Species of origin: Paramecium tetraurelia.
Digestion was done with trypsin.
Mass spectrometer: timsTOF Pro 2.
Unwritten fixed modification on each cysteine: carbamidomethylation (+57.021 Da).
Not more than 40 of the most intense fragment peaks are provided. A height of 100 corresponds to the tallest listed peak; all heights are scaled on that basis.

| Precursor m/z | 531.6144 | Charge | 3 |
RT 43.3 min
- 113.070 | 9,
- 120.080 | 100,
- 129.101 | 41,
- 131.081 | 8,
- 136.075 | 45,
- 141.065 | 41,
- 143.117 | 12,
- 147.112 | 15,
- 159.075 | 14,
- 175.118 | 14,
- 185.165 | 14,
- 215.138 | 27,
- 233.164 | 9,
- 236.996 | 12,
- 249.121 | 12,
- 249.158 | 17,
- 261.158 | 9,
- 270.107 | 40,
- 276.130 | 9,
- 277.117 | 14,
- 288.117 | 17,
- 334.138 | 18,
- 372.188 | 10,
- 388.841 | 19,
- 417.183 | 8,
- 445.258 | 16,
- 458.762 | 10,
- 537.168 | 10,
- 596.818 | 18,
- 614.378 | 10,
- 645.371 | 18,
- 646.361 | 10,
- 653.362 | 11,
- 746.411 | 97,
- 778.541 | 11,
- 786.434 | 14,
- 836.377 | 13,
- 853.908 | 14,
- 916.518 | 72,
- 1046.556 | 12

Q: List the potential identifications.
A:
1) GTEIFEGLTTGRPSK (confidence 99%)

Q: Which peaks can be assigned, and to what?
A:
* 120.08 = immonium F
* 129.10 = y1-18
* 131.08 = a2
* 141.07 = b2-18
* 147.11 = y1
* 159.08 = b2
* 215.14 = int. LT
* 233.16 = int. IF-28
* 249.12 = int. FE-28
* 261.16 = int. IF
* 270.11 = b3-18
* 277.12 = int. FE
* 288.12 = b3
* 334.14 = int. FEG
* 458.76 = y9^2+
* 596.82 = y11^2+
* 645.37 = y6
* 653.36 = y12^2+
* 746.41 = y7
* 916.52 = y9

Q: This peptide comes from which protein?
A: NADH dehydrogenase [ubiquinone] 1 beta subcomplex subunit 9 (GSPATT00025169001, A0EAW8), residues 36 to 50; number of other genes with the same peptide: 1.

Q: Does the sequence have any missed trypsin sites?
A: No missed cleavages.

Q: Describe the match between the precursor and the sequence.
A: Using the theoretical m/z of 531.6141, one obtains an error of +0.5 ppm.